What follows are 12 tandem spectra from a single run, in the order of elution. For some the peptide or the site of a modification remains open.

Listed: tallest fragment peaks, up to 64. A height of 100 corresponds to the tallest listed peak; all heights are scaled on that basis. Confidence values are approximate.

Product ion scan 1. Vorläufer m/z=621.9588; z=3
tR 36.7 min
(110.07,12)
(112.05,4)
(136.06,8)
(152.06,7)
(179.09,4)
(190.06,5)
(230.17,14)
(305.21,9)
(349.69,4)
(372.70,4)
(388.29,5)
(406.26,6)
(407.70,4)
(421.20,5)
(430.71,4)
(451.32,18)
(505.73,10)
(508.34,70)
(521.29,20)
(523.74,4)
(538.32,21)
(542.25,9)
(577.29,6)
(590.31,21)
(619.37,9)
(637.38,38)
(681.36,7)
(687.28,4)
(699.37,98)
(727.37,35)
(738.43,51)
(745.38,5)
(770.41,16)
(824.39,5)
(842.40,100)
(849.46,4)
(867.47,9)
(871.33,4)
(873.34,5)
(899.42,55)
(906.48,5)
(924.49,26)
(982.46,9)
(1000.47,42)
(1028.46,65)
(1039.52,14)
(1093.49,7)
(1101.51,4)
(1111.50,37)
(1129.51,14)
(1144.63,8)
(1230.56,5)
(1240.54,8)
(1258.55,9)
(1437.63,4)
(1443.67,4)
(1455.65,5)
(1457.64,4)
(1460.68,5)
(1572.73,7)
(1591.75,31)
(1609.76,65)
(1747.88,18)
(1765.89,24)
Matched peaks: 451.32 is y1, 508.34 is y2, 637.38 is y3, 738.43 is y4, 867.47 is y5, 924.49 is y6, 1039.52 is y7, 406.26 is b1, 521.29 is b2, 619.37 is y3-H2O, 849.46 is y5-H2O, 906.48 is y6-H2O, 590.31 is b3-H3PO4, 727.37 is b4-H3PO4, 842.40 is b5-H3PO4, 899.42 is b6-H3PO4, 1028.46 is b7-H3PO4, 1129.51 is b8-H3PO4, 1258.55 is b9-H3PO4, 110.07 is H immonium, 305.21 is whole tag
Call: (+304.21)-TDS(+79.97)HDGETEGK(+304.21), 99%
Monoisotopic mass: 1862.8544 Da
Bonds covered: 9 of 10

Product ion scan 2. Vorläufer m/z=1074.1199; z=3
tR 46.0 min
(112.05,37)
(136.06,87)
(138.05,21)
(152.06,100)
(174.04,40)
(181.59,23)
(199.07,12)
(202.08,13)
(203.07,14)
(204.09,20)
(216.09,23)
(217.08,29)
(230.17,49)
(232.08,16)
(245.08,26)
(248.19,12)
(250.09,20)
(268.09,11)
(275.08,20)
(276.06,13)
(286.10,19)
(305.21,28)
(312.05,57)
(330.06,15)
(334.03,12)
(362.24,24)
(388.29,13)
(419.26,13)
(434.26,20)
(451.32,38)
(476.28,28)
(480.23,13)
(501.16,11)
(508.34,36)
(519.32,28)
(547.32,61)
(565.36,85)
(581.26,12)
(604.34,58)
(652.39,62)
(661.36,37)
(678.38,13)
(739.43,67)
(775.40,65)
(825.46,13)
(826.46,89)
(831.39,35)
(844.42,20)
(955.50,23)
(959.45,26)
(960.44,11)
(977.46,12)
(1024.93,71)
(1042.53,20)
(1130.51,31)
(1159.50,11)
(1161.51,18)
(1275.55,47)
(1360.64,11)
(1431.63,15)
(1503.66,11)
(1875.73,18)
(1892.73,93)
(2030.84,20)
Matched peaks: 451.32 is y1, 508.34 is y2, 565.36 is y3, 652.39 is y4, 739.43 is y5, 826.46 is y6, 955.50 is y7, 1042.53 is y8, 1431.63 is y11, 362.24 is b1, 419.26 is b2, 476.28 is b3, 547.32 is b4, 604.34 is b5, 661.36 is b6, 775.40 is b7, 977.46 is b9, 844.42 is b8-H2O, 959.45 is b9-H2O, 960.44 is b9-NH3, 1161.51 is b11-H3PO4, 1275.55 is b12-H3PO4, 1503.66 is b14-H3PO4, 519.32 is a4, 199.07 is internal TD-H2O, 202.08 is internal NS, 203.07 is internal SD, 217.08 is internal TD, 275.08 is internal C(+57.02)N, 276.06 is internal DC(+57.02), 305.21 is whole tag
Call: (+304.21)-GGGAGGNSDS(+79.97)DNIDSTDC(+57.02)NSESSSGGK(+304.21), 75% or (+304.21)-GGGAGGNS(+79.97)DSDNIDSTDC(+57.02)NSESSSGGK(+304.21), 20%

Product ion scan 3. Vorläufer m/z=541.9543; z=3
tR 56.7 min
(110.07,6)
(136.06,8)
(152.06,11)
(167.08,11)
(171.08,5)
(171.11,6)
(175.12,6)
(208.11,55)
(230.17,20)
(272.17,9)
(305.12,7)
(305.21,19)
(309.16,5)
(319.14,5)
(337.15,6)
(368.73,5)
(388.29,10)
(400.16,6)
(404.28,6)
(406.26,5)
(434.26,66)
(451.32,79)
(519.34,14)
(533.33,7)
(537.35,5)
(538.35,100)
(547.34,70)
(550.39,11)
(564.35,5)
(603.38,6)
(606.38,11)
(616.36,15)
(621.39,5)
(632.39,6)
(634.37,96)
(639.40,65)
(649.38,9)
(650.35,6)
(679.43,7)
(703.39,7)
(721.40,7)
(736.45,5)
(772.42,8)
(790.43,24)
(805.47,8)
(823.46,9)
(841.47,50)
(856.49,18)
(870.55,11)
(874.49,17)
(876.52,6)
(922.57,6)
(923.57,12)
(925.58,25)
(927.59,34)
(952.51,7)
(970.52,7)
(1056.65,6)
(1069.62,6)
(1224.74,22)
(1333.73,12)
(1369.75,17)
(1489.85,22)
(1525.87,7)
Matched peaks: 451.32 is y1, 538.35 is y2, 639.40 is y3, 736.45 is y4, 368.73 is y4++, 434.26 is b1, 547.34 is b2, 634.37 is b3, 721.40 is b4, 621.39 is y3-H2O, 805.47 is y5-H3PO4, 616.36 is b3-H2O, 703.39 is b4-H2O, 790.43 is b5-H3PO4, 406.26 is a1, 519.34 is a2, 606.38 is a3, 305.21 is whole tag
Call: (+304.21)-EISSS(+79.97)PTSK(+304.21), 98%
Monoisotopic mass: 1622.8414 Da
Bonds covered: 8 of 8

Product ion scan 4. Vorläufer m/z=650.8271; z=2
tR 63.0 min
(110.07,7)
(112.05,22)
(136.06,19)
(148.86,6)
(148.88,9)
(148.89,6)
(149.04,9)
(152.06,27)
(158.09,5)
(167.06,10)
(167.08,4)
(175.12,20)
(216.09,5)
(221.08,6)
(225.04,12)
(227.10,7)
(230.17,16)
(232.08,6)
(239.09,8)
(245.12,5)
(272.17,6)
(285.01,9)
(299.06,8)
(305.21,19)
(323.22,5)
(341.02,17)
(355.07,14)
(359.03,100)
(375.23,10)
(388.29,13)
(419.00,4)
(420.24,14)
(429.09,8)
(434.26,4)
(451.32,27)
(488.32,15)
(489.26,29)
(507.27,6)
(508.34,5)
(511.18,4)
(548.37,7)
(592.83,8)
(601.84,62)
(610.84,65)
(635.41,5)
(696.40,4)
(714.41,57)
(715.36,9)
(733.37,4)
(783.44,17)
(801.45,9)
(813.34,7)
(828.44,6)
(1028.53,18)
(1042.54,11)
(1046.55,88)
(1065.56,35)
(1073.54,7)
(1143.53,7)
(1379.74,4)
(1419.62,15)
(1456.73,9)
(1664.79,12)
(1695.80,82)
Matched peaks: 175.12 is y1, 375.23 is y3, 488.32 is y4, 714.41 is y6, 420.24 is b1, 813.34 is b4, 158.09 is y1-NH3, 245.12 is y2-NH3, 696.40 is y6-H2O, 783.44 is y7-H3PO4, 489.26 is b2-H3PO4, 715.36 is b4-H3PO4, 828.44 is b5-H3PO4, 601.84 is precursor-H3PO4++, 305.21 is whole tag
Call: (+304.21)-DS(+79.97)PEILSR, 99%
Monoisotopic mass: 1299.6396 Da
Bonds covered: 5 of 7

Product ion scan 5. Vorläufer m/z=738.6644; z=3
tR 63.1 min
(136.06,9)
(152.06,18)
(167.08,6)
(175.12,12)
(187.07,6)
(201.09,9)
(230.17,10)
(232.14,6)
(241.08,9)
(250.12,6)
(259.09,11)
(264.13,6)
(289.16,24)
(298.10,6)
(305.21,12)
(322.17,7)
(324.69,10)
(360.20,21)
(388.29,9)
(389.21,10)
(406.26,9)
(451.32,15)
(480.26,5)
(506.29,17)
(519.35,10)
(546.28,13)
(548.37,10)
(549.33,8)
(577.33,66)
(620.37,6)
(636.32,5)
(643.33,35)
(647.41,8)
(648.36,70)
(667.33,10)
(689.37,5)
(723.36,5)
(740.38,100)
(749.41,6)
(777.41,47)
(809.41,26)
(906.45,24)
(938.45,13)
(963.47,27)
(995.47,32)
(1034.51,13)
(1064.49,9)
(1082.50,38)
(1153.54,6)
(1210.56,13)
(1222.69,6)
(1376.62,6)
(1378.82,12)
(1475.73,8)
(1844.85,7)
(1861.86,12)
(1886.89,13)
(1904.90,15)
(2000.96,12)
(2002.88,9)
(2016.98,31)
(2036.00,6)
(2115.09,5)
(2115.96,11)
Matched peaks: 175.12 is y1, 232.14 is y2, 289.16 is y3, 360.20 is y4, 546.28 is y5, 643.33 is y6, 322.17 is y6++, 740.38 is y7, 506.29 is b3, 577.33 is b4, 648.36 is b5, 777.41 is b6, 906.45 is b7, 963.47 is b8, 1034.51 is b9, 723.36 is y7-NH3, 809.41 is y8-H3PO4, 938.45 is y9-H3PO4, 995.47 is y10-H3PO4, 1082.50 is y11-H3PO4, 1153.54 is y12-H3PO4, 1210.56 is y13-H3PO4, 1376.62 is b13-H3PO4, 549.33 is a4, 620.37 is a5, 749.41 is a6, 187.07 is internal EG, 201.09 is internal AE, 241.08 is internal EE-H2O, 259.09 is internal EE, 305.21 is whole tag
Call: (+304.21)-GSGAAEEGASGES(+79.97)PPWAGGR, 99%
Monoisotopic mass: 2212.9711 Da
Bonds covered: 14 of 19

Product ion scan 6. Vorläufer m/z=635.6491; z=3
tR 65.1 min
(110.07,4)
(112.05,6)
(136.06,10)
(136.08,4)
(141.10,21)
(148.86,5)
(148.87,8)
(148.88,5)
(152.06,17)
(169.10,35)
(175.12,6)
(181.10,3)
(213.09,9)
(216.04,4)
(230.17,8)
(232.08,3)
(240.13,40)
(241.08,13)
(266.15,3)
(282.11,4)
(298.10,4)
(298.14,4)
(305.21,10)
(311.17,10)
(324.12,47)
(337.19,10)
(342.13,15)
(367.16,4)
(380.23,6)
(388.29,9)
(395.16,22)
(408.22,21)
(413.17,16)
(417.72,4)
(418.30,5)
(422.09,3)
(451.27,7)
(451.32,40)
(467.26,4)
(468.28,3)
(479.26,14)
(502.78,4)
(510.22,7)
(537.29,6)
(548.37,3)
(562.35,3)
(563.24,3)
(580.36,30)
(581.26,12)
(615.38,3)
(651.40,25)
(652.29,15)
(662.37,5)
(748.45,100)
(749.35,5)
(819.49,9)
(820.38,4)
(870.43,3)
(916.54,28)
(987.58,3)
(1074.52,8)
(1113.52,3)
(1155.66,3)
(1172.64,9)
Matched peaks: 451.32 is y1, 580.36 is y2, 651.40 is y3, 748.45 is y4, 819.49 is y5, 916.54 is y6, 987.58 is y7, 1155.66 is y9, 562.35 is y2-H2O, 241.08 is b2-H3PO4, 342.13 is b3-H3PO4, 422.09 is b3-H2O, 413.17 is b4-H3PO4, 510.22 is b5-H3PO4, 581.26 is b6-H3PO4, 652.29 is b7-H3PO4, 749.35 is b8-H3PO4, 820.38 is b9-H3PO4, 141.10 is internal AP-CO, 169.10 is internal AP, 240.13 is internal APA, 266.15 is internal PAP, 298.14 is internal PAE, 311.17 is internal APAA, 337.19 is internal PAAP, 408.22 is internal PAAPA, 479.26 is internal PAAPAA, 305.21 is whole tag
Call: (+42.01)-S(+79.97)ETAPAAPAAPAPAEK(+304.21), 90% or (+42.01)-SET(+79.97)APAAPAAPAPAEK(+304.21), 10%
Monoisotopic mass: 1903.9253 Da
Bonds covered: 8 of 15

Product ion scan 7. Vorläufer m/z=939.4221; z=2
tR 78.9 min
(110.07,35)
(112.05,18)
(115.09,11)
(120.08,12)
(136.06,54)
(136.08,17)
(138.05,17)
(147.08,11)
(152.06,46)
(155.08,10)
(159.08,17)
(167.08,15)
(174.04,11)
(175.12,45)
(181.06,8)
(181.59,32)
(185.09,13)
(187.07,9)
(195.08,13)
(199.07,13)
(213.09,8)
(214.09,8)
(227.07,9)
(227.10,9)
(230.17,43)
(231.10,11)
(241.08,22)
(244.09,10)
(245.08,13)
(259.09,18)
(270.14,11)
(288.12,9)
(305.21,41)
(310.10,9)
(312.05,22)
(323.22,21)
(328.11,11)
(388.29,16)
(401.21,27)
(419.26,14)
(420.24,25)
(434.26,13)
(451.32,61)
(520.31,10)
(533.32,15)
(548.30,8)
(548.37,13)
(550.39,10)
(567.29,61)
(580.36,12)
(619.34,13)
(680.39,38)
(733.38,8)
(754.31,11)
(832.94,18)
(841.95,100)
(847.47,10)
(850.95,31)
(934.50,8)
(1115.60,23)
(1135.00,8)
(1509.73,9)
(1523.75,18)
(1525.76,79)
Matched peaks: 175.12 is y1, 401.21 is y3, 419.26 is b1, 548.30 is b2, 619.34 is b3, 733.38 is b5, 567.29 is y5-H3PO4, 1115.60 is b9-H3PO4, 520.31 is a2, 305.21 is whole tag
Call: (+304.21)-NEAGGLSLS(+79.97)PS(+79.97)PER, 80% or (+304.21)-NEAGGLS(+79.97)LSPS(+79.97)PER, 20%

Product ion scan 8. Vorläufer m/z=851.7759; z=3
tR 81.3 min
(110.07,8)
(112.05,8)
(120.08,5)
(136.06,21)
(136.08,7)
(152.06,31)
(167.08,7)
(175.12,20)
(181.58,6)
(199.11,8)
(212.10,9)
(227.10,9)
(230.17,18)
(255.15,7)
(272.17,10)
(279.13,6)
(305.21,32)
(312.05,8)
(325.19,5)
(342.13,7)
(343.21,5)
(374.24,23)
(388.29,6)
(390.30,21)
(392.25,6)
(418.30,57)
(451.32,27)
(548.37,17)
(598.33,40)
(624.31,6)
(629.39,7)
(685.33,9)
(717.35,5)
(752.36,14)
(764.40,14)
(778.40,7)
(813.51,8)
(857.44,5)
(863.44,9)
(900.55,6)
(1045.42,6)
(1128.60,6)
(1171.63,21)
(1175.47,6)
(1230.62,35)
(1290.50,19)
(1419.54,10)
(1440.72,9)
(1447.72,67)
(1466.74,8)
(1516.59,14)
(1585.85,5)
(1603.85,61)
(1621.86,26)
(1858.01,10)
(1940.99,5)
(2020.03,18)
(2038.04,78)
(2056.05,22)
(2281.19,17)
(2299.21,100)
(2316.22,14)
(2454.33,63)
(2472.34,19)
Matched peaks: 175.12 is y1, 272.17 is y2, 343.21 is y3, 598.33 is y6, 418.30 is b1, 629.39 is b3, 813.51 is b5, 900.55 is b6, 255.15 is y2-NH3, 764.40 is y8-H3PO4, 1171.63 is y12-H3PO4, 778.40 is y16-H3PO4++, 857.44 is y18-H3PO4++, 1940.99 is y20-H3PO4, 2038.04 is y21-H3PO4, 1858.01 is b16-H3PO4, 390.30 is a1, 325.19 is internal PNL, 305.21 is whole tag
Call: (+304.21)-LPNLASPSAEGPPRPS(+79.97)PGTAPR, 99%
Monoisotopic mass: 2552.3073 Da
Bonds covered: 8 of 21

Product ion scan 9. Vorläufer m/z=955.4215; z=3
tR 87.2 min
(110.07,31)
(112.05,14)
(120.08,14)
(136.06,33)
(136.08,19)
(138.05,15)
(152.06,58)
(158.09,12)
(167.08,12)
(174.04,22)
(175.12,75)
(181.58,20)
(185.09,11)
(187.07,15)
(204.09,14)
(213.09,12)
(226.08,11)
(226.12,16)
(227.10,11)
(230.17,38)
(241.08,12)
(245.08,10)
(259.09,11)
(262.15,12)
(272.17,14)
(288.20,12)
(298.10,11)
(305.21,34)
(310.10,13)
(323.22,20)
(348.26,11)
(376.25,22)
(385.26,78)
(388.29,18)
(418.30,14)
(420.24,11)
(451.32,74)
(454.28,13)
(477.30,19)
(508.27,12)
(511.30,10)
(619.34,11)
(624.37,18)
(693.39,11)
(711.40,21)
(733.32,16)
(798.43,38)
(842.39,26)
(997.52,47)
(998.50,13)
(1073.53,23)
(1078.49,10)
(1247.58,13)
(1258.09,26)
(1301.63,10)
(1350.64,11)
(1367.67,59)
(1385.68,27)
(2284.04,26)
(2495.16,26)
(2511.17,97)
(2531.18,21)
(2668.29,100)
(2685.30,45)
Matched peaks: 175.12 is y1, 288.20 is y2, 385.26 is y3, 376.25 is b1, 477.30 is b2, 624.37 is b3, 711.40 is b4, 798.43 is b5, 1073.53 is b8, 1301.63 is b10, 158.09 is y1-NH3, 454.28 is y4-H3PO4, 511.30 is y5-H3PO4, 997.52 is y10-H3PO4, 733.32 is y14-H3PO4++, 693.39 is b4-H2O, 998.50 is b7-H2O, 348.26 is a1, 120.08 is F immonium, 305.21 is whole tag
Call: (+304.21)-ATFSSMSGLDS(+79.97)VSDSGEGRGS(+79.97)PLR, 55% or (+304.21)-ATFSSMSGLDSVS(+79.97)DSGEGRGS(+79.97)PLR, 40%

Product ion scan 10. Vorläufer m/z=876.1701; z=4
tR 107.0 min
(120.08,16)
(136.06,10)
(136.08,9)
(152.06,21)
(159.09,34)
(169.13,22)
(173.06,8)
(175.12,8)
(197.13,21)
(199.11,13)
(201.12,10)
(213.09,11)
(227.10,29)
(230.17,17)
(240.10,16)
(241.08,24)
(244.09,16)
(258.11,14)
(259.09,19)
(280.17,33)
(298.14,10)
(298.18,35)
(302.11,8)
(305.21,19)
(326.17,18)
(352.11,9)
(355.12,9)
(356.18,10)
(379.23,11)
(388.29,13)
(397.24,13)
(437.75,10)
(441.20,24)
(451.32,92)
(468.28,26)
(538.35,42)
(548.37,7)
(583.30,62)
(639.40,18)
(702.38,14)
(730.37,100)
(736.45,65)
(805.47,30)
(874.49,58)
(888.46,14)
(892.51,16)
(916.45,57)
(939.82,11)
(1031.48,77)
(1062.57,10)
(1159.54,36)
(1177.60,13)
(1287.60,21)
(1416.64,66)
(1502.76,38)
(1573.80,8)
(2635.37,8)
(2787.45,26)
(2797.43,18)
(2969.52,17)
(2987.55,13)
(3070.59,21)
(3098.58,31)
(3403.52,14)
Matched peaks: 451.32 is y1, 538.35 is y2, 639.40 is y3, 736.45 is y4, 468.28 is b1, 583.30 is b2, 730.37 is b3, 916.45 is b4, 1031.48 is b5, 1159.54 is b6, 1287.60 is b7, 1416.64 is b8, 805.47 is y5-H3PO4, 892.51 is y6-H3PO4, 702.38 is a3, 888.46 is a4, 169.13 is internal PV-CO, 197.13 is internal PV, 199.11 is internal PT, 201.12 is internal VT, 227.10 is internal EP, 240.10 is internal QE-H2O, 244.09 is internal DQ, 258.11 is internal QE, 280.17 is internal PVT-H2O, 298.14 is internal APE, 298.18 is internal PVT, 302.11 is internal WD, 326.17 is internal EPV, 397.24 is internal PVTV, 441.20 is internal PEVD, 120.08 is F immonium, 136.08 is Y immonium, 159.09 is W immonium, 305.21 is whole tag
Call: (+304.21)-YDFWDQQEPVTVAPEVDTSSS(+79.97)PTSK(+304.21), 95%
Monoisotopic mass: 3500.6522 Da
Bonds covered: 12 of 24

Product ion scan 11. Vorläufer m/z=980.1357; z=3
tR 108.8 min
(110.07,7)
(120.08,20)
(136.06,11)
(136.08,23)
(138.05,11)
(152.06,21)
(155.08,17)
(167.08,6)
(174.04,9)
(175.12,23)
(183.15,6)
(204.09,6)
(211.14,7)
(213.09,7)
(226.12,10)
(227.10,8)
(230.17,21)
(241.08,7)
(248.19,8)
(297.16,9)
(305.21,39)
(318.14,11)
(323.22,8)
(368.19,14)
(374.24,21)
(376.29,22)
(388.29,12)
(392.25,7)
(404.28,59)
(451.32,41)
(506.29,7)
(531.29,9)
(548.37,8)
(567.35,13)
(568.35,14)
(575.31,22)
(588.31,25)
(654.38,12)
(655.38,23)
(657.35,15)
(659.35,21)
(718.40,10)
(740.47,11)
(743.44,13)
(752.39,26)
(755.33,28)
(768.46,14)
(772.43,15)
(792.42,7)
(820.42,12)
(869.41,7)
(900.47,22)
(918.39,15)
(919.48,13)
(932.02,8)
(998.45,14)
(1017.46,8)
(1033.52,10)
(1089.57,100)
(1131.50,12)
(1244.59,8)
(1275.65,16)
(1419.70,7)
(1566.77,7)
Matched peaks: 175.12 is y1, 531.29 is y5, 588.31 is y6, 659.35 is y7, 772.43 is y8, 1089.57 is y11, 755.33 is b4, 918.39 is b5, 1017.46 is b6, 1131.50 is b7, 1244.59 is b8, 657.35 is b4-H3PO4, 820.42 is b5-H3PO4, 919.48 is b6-H3PO4, 1033.52 is b7-H3PO4, 1275.65 is b9-H3PO4, 1566.77 is b12-H3PO4, 226.12 is internal AGP, 297.16 is internal AGPA, 318.14 is internal PGY, 120.08 is F immonium, 136.08 is Y immonium, 305.21 is whole tag
Call: (+304.21)-S(+79.97)PGEYVNIEFGSGQPGYLAGPATSR, 99%
Monoisotopic mass: 2937.3871 Da
Bonds covered: 11 of 24

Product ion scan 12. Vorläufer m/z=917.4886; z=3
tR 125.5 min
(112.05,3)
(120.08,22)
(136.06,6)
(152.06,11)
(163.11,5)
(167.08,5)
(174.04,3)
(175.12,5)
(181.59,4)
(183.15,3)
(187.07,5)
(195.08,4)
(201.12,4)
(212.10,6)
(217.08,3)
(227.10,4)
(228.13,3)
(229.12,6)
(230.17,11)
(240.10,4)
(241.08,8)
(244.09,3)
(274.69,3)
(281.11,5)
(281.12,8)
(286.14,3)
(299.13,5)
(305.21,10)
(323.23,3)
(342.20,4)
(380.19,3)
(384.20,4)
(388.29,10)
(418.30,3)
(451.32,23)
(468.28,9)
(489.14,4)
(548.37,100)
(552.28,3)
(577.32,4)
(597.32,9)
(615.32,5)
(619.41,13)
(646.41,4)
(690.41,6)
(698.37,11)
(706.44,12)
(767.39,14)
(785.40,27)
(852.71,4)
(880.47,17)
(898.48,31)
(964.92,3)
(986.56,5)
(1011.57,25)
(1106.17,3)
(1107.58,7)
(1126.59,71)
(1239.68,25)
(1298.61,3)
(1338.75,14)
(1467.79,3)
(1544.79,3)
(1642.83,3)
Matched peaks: 451.32 is y1, 548.37 is y2, 274.69 is y2++, 619.41 is y3, 706.44 is y4, 468.28 is b1, 597.32 is b2, 698.37 is b3, 785.40 is b4, 898.48 is b5, 1011.57 is b6, 1126.59 is b7, 1239.68 is b8, 1338.75 is b9, 986.56 is y7-H3PO4, 767.39 is b4-H2O, 880.47 is b5-H2O, 201.12 is internal SL, 212.10 is internal PN, 228.13 is internal VQ, 229.12 is internal LD, 342.20 is internal LLD, 305.21 is whole tag
Call: (+304.21)-YETSLLDLVQSLS(+79.97)PNSAPK(+304.21), 95%
Monoisotopic mass: 2749.4436 Da
Bonds covered: 13 of 18

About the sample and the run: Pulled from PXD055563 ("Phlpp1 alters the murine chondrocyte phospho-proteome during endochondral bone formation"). Sample: Mus musculus. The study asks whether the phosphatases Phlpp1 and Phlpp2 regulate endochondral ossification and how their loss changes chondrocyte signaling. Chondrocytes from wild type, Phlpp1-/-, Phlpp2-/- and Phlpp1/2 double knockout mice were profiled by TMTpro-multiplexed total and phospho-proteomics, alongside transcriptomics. The sample: material: chondrocytes; extract: phosphopeptide enriched (Fe-NTA); fraction: 06. Proteolytic enzyme: trypsin. Data acquired on Orbitrap Fusion Lumos.